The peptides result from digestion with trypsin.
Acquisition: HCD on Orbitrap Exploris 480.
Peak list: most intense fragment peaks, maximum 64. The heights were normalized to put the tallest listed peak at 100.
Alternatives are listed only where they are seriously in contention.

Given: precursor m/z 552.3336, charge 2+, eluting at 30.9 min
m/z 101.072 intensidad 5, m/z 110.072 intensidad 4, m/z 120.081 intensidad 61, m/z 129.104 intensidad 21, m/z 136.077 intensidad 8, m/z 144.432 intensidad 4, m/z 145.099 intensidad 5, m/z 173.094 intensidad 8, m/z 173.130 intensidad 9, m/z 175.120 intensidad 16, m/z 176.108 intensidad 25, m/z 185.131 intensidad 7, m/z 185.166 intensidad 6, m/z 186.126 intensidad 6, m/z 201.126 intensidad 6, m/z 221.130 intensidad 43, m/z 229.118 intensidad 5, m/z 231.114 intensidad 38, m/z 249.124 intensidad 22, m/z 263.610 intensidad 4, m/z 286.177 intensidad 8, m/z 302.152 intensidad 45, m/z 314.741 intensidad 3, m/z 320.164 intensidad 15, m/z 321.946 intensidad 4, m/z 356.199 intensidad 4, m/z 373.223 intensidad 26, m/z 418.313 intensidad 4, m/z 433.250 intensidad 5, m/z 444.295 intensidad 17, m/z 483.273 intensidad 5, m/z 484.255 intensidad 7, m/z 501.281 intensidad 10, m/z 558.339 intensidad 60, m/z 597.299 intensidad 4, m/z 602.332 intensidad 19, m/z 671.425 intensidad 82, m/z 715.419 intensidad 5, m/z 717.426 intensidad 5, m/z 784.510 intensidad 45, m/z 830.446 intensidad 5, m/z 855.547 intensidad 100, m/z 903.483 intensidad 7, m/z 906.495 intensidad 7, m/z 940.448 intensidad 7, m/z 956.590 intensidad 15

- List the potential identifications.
  1. FTALLNGVLR 99%

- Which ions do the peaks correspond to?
  855.547: y(8), 671.425: y(6), 120.081: immonium F, 558.339: y(5), 302.152: b(3)-H2O, 784.510: y(7), 221.130: a(2), 231.114: b(2)-H2O, 249.124: b(2), 444.295: y(4), 175.120: y(1), 320.164: b(3), 956.590: y(9), 286.177: TAL internal, 173.094: TA internal, 185.131: AL internal, 145.099: TA-CO internal, 433.250: b(4)
Looks chimeric with: GKYTVEFDLTQPTR, 3+, precursor 552.29. Ions: 186.126: b(2), 373.223: y(3), 501.281: y(4), 602.332: y(5), 715.419: y(6), 830.446: y(7), 940.448: b(8)